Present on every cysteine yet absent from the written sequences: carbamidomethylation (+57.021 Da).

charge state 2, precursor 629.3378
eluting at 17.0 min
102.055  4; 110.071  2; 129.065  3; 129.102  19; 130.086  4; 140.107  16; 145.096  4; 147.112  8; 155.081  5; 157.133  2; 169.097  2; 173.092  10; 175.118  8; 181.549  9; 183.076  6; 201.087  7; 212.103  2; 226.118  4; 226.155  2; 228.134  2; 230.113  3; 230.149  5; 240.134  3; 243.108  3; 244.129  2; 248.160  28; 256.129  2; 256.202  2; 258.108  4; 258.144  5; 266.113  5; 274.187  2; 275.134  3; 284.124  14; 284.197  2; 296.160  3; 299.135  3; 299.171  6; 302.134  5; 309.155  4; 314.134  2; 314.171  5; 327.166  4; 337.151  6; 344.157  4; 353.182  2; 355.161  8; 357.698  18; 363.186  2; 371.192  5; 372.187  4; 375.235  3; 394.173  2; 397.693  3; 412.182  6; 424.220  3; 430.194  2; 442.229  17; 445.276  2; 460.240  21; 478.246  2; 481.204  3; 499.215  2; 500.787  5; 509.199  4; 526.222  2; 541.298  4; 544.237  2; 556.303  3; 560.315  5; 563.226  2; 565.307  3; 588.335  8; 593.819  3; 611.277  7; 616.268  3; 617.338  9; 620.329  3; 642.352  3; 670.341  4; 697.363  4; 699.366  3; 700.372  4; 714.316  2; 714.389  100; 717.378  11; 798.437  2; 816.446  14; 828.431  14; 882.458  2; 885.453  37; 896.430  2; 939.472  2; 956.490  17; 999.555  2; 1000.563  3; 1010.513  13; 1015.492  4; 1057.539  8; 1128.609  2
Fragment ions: 147.112: y1 +K, 248.160: y2 +T, 363.186: y3 +D, 460.240: y4 +P, 588.335: y5 +K, 717.378: y6 +E, 816.446: y7 +V, 1000.563: y8 +K(prop), 500.787: y8^2, 565.307: y9^2 +E, 593.819: y10^2 +G, 129.065: b2 +AG, 258.108: b3 +E, 442.229: b4 +K(prop), 541.298: b5 +V, 670.341: b6 +E, 798.437: b7 +K, 1010.513: b9 +PD, 129.102: y1-H2O, 130.086: y1-NH3, 230.149: y2-H2O, 699.366: y6-H2O, 556.303: y9-H2O^2, 424.220: b4-H2O, 230.113: a3, 620.329: parent-H2O^2, 314.134: int. PDT, 353.182: int. GEK(prop)-H2O, 371.192: int. GEK(prop), 102.055: imm. E
Peptide: AGEK(prop)VEKPDTK
Est. probability: 0.90
Runners-up: -
PTMs: propionylation on K4; Elemental formula: C54H92N14O20; Theoretical neutral mass: 1256.6612 Da; Share of listed intensity explained: 32%; Cleavages seen: 10 of 10; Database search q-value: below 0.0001; Neutral mass: 1256.661 Da; Stretches of unproven order: none

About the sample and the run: Organisms in this study: Escherichia coli and Homo sapiens. Experimental condition: strain: A549; material: cells; treatment: no fixation; dose: 1 mM labeling reagent; time: 30 min labeling; medium: Ham's F-12K with 10% FBS. Digested with trypsin. MS/MS on Orbitrap Eclipse, fragmentation by HCD.